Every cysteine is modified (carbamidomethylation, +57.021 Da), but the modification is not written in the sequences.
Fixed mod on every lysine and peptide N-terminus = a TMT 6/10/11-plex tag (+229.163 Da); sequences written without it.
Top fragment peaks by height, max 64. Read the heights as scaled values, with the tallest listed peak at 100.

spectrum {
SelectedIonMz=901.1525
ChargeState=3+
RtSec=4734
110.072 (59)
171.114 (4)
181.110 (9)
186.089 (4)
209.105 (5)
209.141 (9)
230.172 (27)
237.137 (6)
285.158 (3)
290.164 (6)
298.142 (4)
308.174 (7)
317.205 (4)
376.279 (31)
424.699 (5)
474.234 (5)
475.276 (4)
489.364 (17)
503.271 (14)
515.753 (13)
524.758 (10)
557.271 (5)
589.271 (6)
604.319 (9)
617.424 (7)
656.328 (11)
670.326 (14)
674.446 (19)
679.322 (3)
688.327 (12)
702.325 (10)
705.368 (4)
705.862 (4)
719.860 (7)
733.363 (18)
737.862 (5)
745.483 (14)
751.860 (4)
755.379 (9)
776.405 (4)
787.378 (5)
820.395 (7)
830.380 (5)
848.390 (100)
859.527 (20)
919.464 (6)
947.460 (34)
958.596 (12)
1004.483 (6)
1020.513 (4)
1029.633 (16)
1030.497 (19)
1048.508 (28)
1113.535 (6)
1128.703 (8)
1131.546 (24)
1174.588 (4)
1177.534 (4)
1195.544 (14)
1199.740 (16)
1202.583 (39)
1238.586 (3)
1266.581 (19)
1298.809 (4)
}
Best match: SGETEDVTM(ox)AHVAVAVNAGQIK
Posterior probability: 0.99
Modifications: oxidation on M9; Chemical formula: C109[13C]8H195N29[15N]2O39S; Theoretical neutral mass: 2700.4158 Da; Explained intensity: 83%; Source protein: Enolase 2 (eno2, Q24MW5); Observed mass: 2700.436 Da
Explained peaks:
376.28,y1+
489.36,y2+
617.42,y3+
674.45,y4+
745.48,y5+
859.53,y6+
958.60,y7+
1029.63,y8+
1128.70,y9+
1199.74,y10+
1298.81,y11+
317.21,b1+
503.27,b3+
604.32,b4+
733.36,b5+
848.39,b6+
947.46,b7+
1048.51,b8+
1195.54,b9+
1266.58,b10+
702.33,b11++
751.86,b12++
787.38,b13++
830.38,b6-H2O+
1030.50,b8-H2O+
1131.55,b9-CH4SO+
1177.53,b9-H2O+
1202.58,b10-CH4SO+
475.28,a3+
705.37,a5+
820.40,a6+
919.46,a7+
1020.51,a8+
1238.59,a10+
171.11,internal-VA
181.11,internal-AH-CO
186.09,internal-NA
209.11,internal-AH
209.14,internal-HV-CO
237.14,internal-HV
285.16,internal-AVN
308.17,internal-AHV
110.07,immonium H
230.17,tag ion

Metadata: The sample was sourced from Desulfitobacterium hafniense DCB-2. The digest was prepared with trypsin. These are HCD spectra acquired on Orbitrap Fusion Lumos.